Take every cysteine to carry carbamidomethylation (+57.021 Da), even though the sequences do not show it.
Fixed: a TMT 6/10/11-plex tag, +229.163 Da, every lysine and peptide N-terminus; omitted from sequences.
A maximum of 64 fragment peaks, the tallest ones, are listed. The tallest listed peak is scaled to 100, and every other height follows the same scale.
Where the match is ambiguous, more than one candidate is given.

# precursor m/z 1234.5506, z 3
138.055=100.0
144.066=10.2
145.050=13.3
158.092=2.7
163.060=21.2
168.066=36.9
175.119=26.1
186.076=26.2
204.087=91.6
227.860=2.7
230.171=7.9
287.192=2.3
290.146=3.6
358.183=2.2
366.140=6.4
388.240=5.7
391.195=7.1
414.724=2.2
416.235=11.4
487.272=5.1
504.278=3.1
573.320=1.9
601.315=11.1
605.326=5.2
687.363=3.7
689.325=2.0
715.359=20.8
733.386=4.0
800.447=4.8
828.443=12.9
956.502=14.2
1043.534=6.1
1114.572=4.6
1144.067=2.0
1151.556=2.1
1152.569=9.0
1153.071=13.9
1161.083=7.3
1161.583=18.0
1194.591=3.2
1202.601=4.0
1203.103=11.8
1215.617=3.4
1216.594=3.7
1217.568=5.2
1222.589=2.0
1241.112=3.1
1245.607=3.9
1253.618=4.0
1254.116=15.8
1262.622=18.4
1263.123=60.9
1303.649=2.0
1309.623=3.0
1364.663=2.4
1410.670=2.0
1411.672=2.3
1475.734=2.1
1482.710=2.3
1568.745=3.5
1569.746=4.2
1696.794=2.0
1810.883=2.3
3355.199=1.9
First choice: GEANNLQSATSATN[Glycan:HexNAc2Hex6]QTLTDR selected as M+2 90%
Formula: C142[13C]4H244N31[15N]O78 | Calculated mass: 3698.6215 Da | Matched intensity: 78% | Bond coverage: 16 of 19 | Source protein: Laminin subunit beta-1 (LanB1, P11046) | Protein positions: 1690-1709 | Taxon: Drosophila melanogaster | Neutral mass: 3700.630 Da (M+2 peak)
Ion assignments:
138.055=100.0 HexNAc fragment oxonium
144.066=10.2 HexNAc fragment oxonium
145.050=13.3 ?
158.092=2.7 y1-NH3
163.060=21.2 ?
168.066=36.9 HexNAc-2H2O oxonium
175.119=26.1 y1
186.076=26.2 HexNAc-H2O oxonium
204.087=91.6 HexNAc oxonium
227.860=2.7 ?
230.171=7.9 whole tag
287.192=2.3 b1
290.146=3.6 y2
358.183=2.2 ?
366.140=6.4 HexHexNAc oxonium
388.240=5.7 a2
391.195=7.1 y3
414.724=2.2 ?
416.235=11.4 b2
487.272=5.1 b3
504.278=3.1 y4
573.320=1.9 a4
601.315=11.1 b4
605.326=5.2 y5
687.363=3.7 a5
689.325=2.0 ?
715.359=20.8 b5
733.386=4.0 y6
800.447=4.8 a6
828.443=12.9 b6
956.502=14.2 b7
1043.534=6.1 b8
1114.572=4.6 b9
1144.067=2.0 ?
1151.556=2.1 ?
1152.569=9.0 ?
1153.071=13.9 ?
1161.083=7.3 Y0^2
1161.583=18.0 Y0^2 isotope
1194.591=3.2 ?
1202.601=4.0 ?
1203.103=11.8 ?
1215.617=3.4 b10
1216.594=3.7 ?
1217.568=5.2 ?
1222.589=2.0 ?
1241.112=3.1 ?
1245.607=3.9 ?
1253.618=4.0 ?
1254.116=15.8 ?
1262.622=18.4 Y1^2
1263.123=60.9 Y1^2 isotope
1303.649=2.0 ?
1309.623=3.0 ?
1364.663=2.4 ?
1410.670=2.0 ?
1411.672=2.3 ?
1475.734=2.1 ?
1482.710=2.3 ?
1568.745=3.5 ?
1569.746=4.2 ?
1696.794=2.0 ?
1810.883=2.3 ?
3355.199=1.9 ?

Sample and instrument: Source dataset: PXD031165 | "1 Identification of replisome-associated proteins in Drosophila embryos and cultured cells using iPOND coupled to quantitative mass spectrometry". Species of origin: Drosophila melanogaster. Sample conditions: extract: iPOND streptavidin pull-down of EdU-labelled nascent chromatin; multiplexed conditions: EdU pulse and thymidine chase replicates. Proteolysis: trypsin. MS/MS fragmentation: HCD.